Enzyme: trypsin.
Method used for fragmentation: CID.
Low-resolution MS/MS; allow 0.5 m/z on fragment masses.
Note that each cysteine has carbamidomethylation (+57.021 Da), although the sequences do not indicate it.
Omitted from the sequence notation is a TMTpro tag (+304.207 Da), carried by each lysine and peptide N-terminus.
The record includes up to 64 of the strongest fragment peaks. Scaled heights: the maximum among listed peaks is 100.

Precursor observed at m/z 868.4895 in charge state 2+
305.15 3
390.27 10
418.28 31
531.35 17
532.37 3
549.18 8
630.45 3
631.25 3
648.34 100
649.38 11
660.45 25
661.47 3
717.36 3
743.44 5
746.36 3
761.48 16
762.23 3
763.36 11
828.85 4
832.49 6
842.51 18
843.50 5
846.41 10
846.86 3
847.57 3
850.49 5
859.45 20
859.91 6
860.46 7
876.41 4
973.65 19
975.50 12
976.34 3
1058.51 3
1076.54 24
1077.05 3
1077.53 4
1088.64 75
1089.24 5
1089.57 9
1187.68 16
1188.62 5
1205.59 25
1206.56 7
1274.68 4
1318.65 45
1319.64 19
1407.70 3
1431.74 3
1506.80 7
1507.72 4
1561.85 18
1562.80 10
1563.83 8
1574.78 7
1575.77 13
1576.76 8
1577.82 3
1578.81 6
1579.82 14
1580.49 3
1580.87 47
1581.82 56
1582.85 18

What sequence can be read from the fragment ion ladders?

The uncharged mass of the precursor at m/z 868.4895 (2+) is 1734.964 Da.

Stepping through the y ions from the C-terminus, beginning from water plus a proton (19.018):
y? 549.18: +530.16 = a gap of unknown composition
y? 648.34: +99.16 = V
y? 763.36: +115.02 = D
y? 876.41: +113.05 = L/I
y? 975.50: +99.09 = V
y? 1076.54: +101.04 = T
y? 1205.59: +129.05 = E
y? 1318.65: +113.06 = L/I
Delta mass, final y ion to intact peptide (MH+): 417.32 = L/I with the terminal +304.21

From a start of one proton (1.007), the b ions read from the N-terminal end:
b1 418.28: +417.27 = L/I with the terminal +304.21
b2 531.35: +113.07 = L/I
b3 660.45: +129.10 = E
b4 761.48: +101.03 = T
b6 973.65: +212.17 = perhaps D + P, or L/I + V (order unknown)
b7 1088.64: +114.99 = D
b8 1187.68: +99.04 = V
b9 1274.68: +87.00 = S
b? 1561.85: +287.17 = perhaps M + R, or T + W (order unknown)
Subtracting water and the last b ion from MH+: 156.11 = R

These singly charged ions give only part of the sequence: LLETVLDVS(287.17 Da)R. Read L as L or I.

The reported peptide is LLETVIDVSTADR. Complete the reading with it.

- TAD: calculated 287.112, observed 287.17
The peptide's calculated mass is 1734.969 Da.

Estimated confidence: secure, 99%
Annotation:
mz,ion
390.27,a1
418.28,b1
531.35,b2
532.37,b2 M+1
549.18,y5
630.45,y6-H2O
648.34,y6
649.38,y6 M+1
660.45,b3
661.47,b3 M+1
743.44,b4-H2O
746.36,y7-NH3
761.48,b4
763.36,y7
832.49,a5
842.51,b5-H2O
876.41,y8
973.65,b6
975.50,y9
976.34,y9 M+1
1058.51,y10-H2O
1076.54,y10
1088.64,b7
1187.68,b8
1205.59,y11
1206.56,y11 M+1
1274.68,b9
1318.65,y12
1319.64,y12 M+1
1561.85,b12
1562.80,b12 M+1